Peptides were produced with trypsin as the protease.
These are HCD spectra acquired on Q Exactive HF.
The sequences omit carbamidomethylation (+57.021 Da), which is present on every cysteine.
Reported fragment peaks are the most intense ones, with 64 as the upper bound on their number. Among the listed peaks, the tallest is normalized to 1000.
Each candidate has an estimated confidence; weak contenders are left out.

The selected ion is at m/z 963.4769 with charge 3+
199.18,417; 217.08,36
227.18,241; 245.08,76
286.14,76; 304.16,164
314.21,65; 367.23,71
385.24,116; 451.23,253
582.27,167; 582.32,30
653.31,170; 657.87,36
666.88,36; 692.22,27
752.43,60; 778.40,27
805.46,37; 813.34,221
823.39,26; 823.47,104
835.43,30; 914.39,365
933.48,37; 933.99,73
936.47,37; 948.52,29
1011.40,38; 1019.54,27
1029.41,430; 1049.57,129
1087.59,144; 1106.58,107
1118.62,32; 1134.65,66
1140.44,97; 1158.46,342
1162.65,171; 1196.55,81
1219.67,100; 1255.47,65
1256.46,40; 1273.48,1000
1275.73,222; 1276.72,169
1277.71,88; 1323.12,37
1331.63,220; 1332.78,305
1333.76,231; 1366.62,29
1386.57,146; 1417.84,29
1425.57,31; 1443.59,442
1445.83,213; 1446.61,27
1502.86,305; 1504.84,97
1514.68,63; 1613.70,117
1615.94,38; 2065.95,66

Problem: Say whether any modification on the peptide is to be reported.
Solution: No reportable modification.

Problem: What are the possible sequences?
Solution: LLSAISTHPELLGLGIDEDTCAMFER, 99%

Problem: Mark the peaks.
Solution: y10 (1273.48), y12 (1443.59), y8 (1029.41), a2 (199.18), y7 (914.39), y9 (1158.46), b15 (1502.86), y3 (451.23), b2 (227.18), b12 (1275.73), y6 (813.34), y24++ (1331.63), b14 (1445.83), b11 (1162.65), y5 (653.31), y4 (582.27), y2 (304.16), y11 (1386.57), b10 (1049.57), y14 (1613.70), b4 (385.24), b8 (823.47), y9-H2O (1140.44), internal DE (245.08), internal GID (286.14), b4-H2O (367.23), y18 (2065.95), a11 (1134.65), y10-H2O (1255.47), b3 (314.21), y10-NH3 (1256.46), b16 (1615.94), y8-H2O (1011.40), y24-NH3++ (1323.12), b8-H2O (805.46), b13++ (666.88), internal DT (217.08), b13-H2O++ (657.87), y12-H2O (1425.57), a14 (1417.84)

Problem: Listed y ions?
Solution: y2, y3, y4, y5, y6, y7, y8, y9, y10, y11, y12, y14, y18 and y24.

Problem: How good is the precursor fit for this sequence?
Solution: Theoretical m/z 963.4771; mass error -0.2 ppm.

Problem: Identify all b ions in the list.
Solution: b2, b3, b4, b8, b10, b11, b12, b13, b14, b15 and b16.

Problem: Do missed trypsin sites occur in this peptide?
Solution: It has none.